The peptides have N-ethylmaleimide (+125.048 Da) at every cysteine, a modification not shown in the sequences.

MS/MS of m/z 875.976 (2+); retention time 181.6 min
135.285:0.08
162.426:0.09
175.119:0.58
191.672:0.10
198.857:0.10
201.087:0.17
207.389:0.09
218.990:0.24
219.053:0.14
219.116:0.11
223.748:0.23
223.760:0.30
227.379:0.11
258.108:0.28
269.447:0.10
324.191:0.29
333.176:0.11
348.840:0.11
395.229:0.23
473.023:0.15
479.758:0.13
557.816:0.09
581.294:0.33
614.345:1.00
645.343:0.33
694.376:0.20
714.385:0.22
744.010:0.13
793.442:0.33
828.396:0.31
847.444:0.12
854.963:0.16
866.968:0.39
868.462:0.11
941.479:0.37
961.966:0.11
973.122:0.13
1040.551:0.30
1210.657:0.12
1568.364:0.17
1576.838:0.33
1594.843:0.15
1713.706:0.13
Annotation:
175.12,y1 +R
645.34,y5
479.76,y8^2+ +LAE
614.35,y11^2+ +GLV
714.39,y13^2+ +AE
324.19,b3 +(pyro)-QLV
395.23,b4 +A
581.29,b6 +EG
694.38,b7 +L
793.44,b8 +V
1576.84,b15
828.40,y7-NH3
941.48,y8-NH3
1040.55,y9-NH3
1210.66,y11-NH3
866.97,precursor-H2O^2+
201.09,AE internal
258.11,EQ internal
Ranking:
* (pyro)-QLVAEGLVLAEQRGER, almost certain, 99%
PTMs: cyclisation to pyroglutamate on the N-terminus | Formula: C75H127N23O25 | Calculated mass: 1749.9373 Da | Bond coverage: 8 of 15 | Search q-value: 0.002 | Source protein: Staphylococcal nuclease domain-containing protein 1 (Tudor-SN, Q9W0S7) | Residues: 873-888 | Protein's organism: Drosophila melanogaster | Precursor neutral mass: 1749.937 Da | Residues whose order the peaks leave open: Q1-V3, L9-E11, Q12-E15

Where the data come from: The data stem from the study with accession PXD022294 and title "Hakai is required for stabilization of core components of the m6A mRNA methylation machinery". The sample derives from Drosophila melanogaster. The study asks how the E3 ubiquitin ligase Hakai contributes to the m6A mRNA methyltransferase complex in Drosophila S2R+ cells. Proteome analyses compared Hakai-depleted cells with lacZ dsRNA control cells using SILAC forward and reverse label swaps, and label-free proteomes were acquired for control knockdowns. Experimental condition: strain: S2R+; material: cells; genotype: control knockdown (lacZ dsRNA). Proteolytic enzyme: trypsin. Acquisition: HCD on Q Exactive Plus.